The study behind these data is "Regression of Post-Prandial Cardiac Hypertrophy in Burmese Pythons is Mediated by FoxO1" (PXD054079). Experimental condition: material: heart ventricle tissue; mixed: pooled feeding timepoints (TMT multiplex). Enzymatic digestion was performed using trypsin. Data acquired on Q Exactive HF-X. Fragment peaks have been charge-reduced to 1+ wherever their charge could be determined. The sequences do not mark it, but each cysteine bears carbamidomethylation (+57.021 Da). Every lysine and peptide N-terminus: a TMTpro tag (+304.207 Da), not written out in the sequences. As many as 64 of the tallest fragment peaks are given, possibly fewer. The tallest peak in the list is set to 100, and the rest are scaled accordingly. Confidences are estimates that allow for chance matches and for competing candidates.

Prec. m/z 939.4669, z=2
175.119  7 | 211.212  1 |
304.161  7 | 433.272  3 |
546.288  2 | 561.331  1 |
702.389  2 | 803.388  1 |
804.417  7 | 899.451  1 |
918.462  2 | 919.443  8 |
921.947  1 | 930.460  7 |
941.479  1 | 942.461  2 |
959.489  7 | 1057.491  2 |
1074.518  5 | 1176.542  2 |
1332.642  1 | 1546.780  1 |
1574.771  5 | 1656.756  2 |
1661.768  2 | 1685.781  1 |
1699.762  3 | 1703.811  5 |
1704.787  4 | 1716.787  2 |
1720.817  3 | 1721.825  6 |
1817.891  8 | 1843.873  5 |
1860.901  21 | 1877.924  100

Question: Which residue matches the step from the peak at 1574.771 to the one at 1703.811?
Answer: Measured gap 129.040 versus residue mass 129.043: a match to glutamate (E).

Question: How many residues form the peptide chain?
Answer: 12 residues long.

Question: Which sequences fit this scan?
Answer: {"QQQDDQERIEER": "99%"}

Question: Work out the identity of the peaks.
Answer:
| m/z | ion |
|---|---|
| 175.12 | y1 |
| 304.16 | y2 |
| 433.27 | b1 |
| 546.29 | y4 |
| 561.33 | b2 |
| 702.39 | y5 |
| 804.42 | b4 |
| 919.44 | b5 |
| 930.46 | precursor-18^2 |
| 941.48 | y7-18 |
| 942.46 | y7-17 |
| 959.49 | y7 |
| 1057.49 | y8-17 |
| 1074.52 | y8 |
| 1176.54 | b7 |
| 1332.64 | b8 |
| 1546.78 | a10 |
| 1574.77 | b10 |
| 1703.81 | b11 |
| 1877.92 | precursor |